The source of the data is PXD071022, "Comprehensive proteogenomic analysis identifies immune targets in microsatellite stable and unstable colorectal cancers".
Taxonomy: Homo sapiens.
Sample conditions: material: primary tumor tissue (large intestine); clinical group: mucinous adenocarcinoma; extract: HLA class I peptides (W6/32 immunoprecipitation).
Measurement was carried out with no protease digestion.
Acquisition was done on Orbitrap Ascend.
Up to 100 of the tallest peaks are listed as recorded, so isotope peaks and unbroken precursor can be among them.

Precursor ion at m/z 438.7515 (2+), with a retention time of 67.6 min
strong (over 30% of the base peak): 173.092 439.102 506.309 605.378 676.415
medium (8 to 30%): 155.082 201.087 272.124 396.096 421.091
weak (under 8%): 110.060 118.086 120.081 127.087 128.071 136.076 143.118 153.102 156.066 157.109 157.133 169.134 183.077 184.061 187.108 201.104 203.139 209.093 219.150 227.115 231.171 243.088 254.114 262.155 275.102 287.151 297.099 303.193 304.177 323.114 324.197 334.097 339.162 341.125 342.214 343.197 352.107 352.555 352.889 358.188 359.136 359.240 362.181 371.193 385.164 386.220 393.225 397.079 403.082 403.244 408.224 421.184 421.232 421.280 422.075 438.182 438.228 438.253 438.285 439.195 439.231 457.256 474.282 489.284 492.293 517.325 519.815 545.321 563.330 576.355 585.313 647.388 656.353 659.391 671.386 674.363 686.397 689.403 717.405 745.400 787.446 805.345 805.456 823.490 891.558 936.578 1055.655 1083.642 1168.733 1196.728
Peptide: AEAVFRAI, 99%
Chemical formula: C40H65N11O11
Theoretical neutral mass: 875.4865 Da
Precursor mass error: +2.2 ppm
Bond coverage: 7 of 7
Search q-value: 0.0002
Measured neutral mass: 875.488 Da
Explained peaks: [(120.081, "Imm-F"), (173.092, "a2"), (183.077, "b2-H2O"), (201.087, "b2"), (203.139, "y2"), (254.114, "b3-H2O"), (272.124, "b3"), (303.193, "y5++"), (304.177, "int. FR"), (342.214, "y3-NH3"), (343.197, "a4"), (359.240, "y3"), (371.193, "b4"), (403.244, "int. VFR"), (474.282, "int. AVFR"), (489.284, "y4-NH3"), (506.309, "y4"), (605.378, "y5"), (656.353, "b6-H2O"), (659.391, "y6-NH3"), (674.363, "b6"), (676.415, "y6"), (717.405, "a7"), (745.400, "b7"), (787.446, "y7-H2O"), (805.456, "y7")]